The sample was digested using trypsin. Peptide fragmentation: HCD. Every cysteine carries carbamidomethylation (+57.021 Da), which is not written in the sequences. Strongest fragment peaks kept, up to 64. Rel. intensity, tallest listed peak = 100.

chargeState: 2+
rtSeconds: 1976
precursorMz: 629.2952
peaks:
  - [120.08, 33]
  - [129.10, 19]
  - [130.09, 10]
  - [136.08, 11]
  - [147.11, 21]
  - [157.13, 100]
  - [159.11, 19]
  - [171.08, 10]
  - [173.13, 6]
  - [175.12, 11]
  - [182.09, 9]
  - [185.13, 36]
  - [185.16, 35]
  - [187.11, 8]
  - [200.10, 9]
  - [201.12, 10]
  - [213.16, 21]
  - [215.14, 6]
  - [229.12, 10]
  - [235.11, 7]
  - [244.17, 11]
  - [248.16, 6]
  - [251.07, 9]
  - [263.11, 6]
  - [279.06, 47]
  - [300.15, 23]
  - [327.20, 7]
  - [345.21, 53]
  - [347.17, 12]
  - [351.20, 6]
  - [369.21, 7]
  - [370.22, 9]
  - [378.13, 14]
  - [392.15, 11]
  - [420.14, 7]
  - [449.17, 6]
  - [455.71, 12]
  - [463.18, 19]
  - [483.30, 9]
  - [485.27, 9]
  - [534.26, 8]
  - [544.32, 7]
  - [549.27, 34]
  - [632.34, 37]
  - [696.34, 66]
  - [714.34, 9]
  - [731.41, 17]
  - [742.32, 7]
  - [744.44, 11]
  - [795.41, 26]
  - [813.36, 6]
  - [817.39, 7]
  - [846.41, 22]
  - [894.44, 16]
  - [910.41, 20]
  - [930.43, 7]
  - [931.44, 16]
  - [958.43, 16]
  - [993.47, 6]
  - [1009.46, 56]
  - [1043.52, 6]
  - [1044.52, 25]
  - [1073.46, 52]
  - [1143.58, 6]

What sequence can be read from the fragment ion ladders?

The precursor has m/z 629.2952 and charge 2+, which gives a neutral mass of 1256.576 Da.

The y series is read from the C-terminus and starts from water plus a proton (19.018):
y1 147.11: +128.09 = K
y2 248.16: +101.05 = T
y3 345.21: +97.05 = P
y5 549.27: +204.06 = possibly G + M(+15.99)
y6 696.34: +147.07 = F
y7 795.41: +99.07 = V
y8 958.43: +163.02 = M(+31.99)
y9 1073.46: +115.03 = D
From the final y ion to the full peptide (MH+): 184.12 = possibly A + L/I

b ions: N-terminus first, starting mass one proton (1.007):
b2 185.13: +184.12 = possibly A + L/I
b3 300.15: +115.02 = D
b4 463.18: +163.03 = M(+31.99)

These steps get as far as <184.12>DM(diox)VF<204.06>PTK, leaving the gaps open.

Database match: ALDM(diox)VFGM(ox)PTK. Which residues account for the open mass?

184.12: AL, 184.121 by calculation
204.06: GM(ox), 204.057 by calculation
Peptide mass: 1256.578 Da (calculated).

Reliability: 90%
Peak annotations:
147.11  y1
248.16  y2
345.21  y3
549.27  y5
696.34  y6
795.41  y7
958.43  y8
1073.46  y9
185.13  b2
300.15  b3
463.18  b4
129.10  y1-H2O
130.09  y1-NH3
327.20  y3-H2O
485.27  y5-CH4SO
632.34  y6-CH4SO
731.41  y7-CH4SO
894.44  y8-CH4SO
1009.46  y9-CH4SO
157.13  a2
201.12  LD-CO internal
229.12  LD internal
235.11  M(diox)V-CO internal
251.07  DM(diox)-CO internal
263.11  M(diox)V internal
279.06  DM(diox) internal
378.13  DM(diox)V internal
392.15  LDM(diox) internal
120.08  immonium F